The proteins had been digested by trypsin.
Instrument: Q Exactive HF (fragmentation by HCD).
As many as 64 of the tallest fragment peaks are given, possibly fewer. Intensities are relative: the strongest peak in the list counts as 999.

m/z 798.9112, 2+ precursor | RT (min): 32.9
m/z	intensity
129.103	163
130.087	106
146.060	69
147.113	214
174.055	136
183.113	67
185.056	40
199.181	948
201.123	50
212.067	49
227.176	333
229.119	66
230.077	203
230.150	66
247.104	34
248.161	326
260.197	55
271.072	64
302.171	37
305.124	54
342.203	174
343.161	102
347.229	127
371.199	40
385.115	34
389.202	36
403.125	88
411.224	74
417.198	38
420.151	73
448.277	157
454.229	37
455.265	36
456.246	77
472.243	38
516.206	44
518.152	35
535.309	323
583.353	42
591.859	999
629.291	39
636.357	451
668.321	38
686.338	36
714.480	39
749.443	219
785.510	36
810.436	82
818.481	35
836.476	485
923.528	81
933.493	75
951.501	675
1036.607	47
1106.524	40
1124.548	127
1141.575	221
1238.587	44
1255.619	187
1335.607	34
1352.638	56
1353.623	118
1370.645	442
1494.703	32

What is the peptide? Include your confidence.
* LLDNW[+3.9949]DSLTSTVTK	very likely, 90%

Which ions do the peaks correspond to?
129.10  y1-18
130.09  y1-17
147.11  y1
183.11  internal SL-18
199.18  a2
201.12  internal SL
227.18  b2
229.12  internal LD
230.08  internal DN
230.15  y2-18
248.16  y2
302.17  internal SLT
305.12  internal NW[+3.9949]
342.20  b3
343.16  internal LDN
347.23  y3
389.20  internal SLTS
417.20  internal DSLT
420.15  internal DNW[+3.9949]
448.28  y4
456.25  b4
535.31  y5
629.29  b5-17
636.36  y6
749.44  y7
836.48  y8
933.49  y9-18
951.50  y9
1124.55  y10-17
1141.58  y10
1238.59  y11-17
1255.62  y11
1352.64  y12-18
1353.62  y12-17
1370.65  y12

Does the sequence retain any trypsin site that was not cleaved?
There are none.

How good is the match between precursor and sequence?
Theoretical m/z = 798.9094, thus error = +2.2 ppm.